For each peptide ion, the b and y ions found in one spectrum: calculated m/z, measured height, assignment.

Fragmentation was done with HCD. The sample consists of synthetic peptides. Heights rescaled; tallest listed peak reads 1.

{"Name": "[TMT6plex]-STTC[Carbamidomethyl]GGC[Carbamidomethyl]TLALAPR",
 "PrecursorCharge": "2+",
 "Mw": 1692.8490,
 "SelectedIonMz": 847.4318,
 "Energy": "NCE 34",
 "mz": [175.119,272.172,317.202,343.209,418.250,456.293,519.298,527.330,640.414,679.328,736.350,741.462,793.371,901.492,953.402,958.514,1015.535,1054.449,1167.534,1175.566,1238.571,1276.614,1351.655,1377.661,1422.692],
 "relInt": [0.49,1.00,0.97,0.58,0.56,0.26,0.38,0.33,0.21,0.32,0.21,0.15,0.38,0.08,0.22,0.11,0.39,0.43,0.24,0.35,0.46,0.28,0.24,0.28,0.15],
 "ann": ["y1","y2","b1","y3","b2","y4","b3","y5","y6","b4","b5","y7","b6","y8","b7","y9","y10","b8","b9","y11","b10","y12","b11","y13","b12"]}

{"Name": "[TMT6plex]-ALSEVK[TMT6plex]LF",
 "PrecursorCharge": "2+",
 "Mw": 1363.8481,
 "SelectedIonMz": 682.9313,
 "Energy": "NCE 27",
 "mz": [301.207,414.291,501.323,543.850,600.392,630.366,636.428,729.434,735.497,864.539,951.571,1064.655],
 "relInt": [0.23,0.27,0.09,0.48,1.00,0.17,0.11,0.11,0.14,0.05,0.19,0.11],
 "ann": ["b1","b2","b3","b6++","b7++","b4","y3","b5","y4","y5","y6","y7"]}

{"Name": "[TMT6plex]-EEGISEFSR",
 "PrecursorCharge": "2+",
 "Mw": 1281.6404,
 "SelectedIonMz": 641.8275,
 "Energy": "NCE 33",
 "mz": [175.119,262.151,359.213,409.219,488.255,538.262,545.277,625.294,658.361,738.378,745.393,795.400,874.436,924.442,1021.504,1108.536],
 "relInt": [1.00,0.11,0.49,0.80,0.48,0.05,0.29,0.16,0.51,0.05,0.31,0.40,0.82,0.27,0.23,0.20],
 "ann": ["y1","y2","b1","y3","b2","y4","b3","y5","b4","y6","b5","y7","b6","y8","b7","b8"]}

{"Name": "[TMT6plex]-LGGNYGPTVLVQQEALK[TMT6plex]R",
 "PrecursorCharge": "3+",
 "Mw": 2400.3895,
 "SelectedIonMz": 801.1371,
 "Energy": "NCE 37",
 "mz": [175.119,343.254,358.753,400.276,423.274,457.297,487.303,532.377,551.333,571.340,600.867,657.409,706.943,716.498,734.403,791.425,805.993,834.504,845.541,916.036,973.599,989.525,1001.568,1030.078,1088.594,1101.658,1114.146,1200.726,1201.678,1300.746,1313.810,1668.001],
 "relInt": [0.83,0.69,0.28,0.20,0.04,0.18,0.07,0.12,0.14,0.60,0.22,0.21,0.08,0.20,0.59,1.00,0.16,0.26,0.21,0.15,0.29,0.44,0.09,0.31,0.34,0.47,0.28,0.41,0.47,0.16,0.36,0.12],
 "ann": ["y1","b1","y4++","b2","y5++","b3","y6++","y2","y7++","b4","y8++","y9++","y10++","y4","b5","b6","y12++","y13++","y5","y14++","y6","b8","y16++","y17++","b9","y7","b17++","y8","b10","b11","y9","y13"]}

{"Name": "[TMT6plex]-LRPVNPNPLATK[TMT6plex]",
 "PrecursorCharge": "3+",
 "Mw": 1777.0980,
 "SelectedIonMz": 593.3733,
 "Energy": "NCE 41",
 "mz": [250.181,298.708,343.254,348.242,376.276,379.752,405.263,453.790,477.323,499.355,510.811,548.361,559.338,596.408,615.880,651.398,661.445,695.477,718.433,758.497,809.519,872.540,906.572,969.593,1020.615,1230.752,1301.789],
 "relInt": [0.05,0.02,0.08,0.07,0.42,0.05,0.47,0.47,0.58,0.11,1.00,0.98,0.24,0.02,0.09,0.04,0.30,0.06,0.01,0.56,0.32,0.03,0.03,0.03,0.27,0.01,0.01],
 "ann": ["b2++","b3++","b1","b4++","y1","y5++","b5++","b6++","y2","b2","b7++","y3","b8++","b3","b9++","b10++","y4","b4","y11++","y5","b5","y6","b6","y7","b7","b9","b10"]}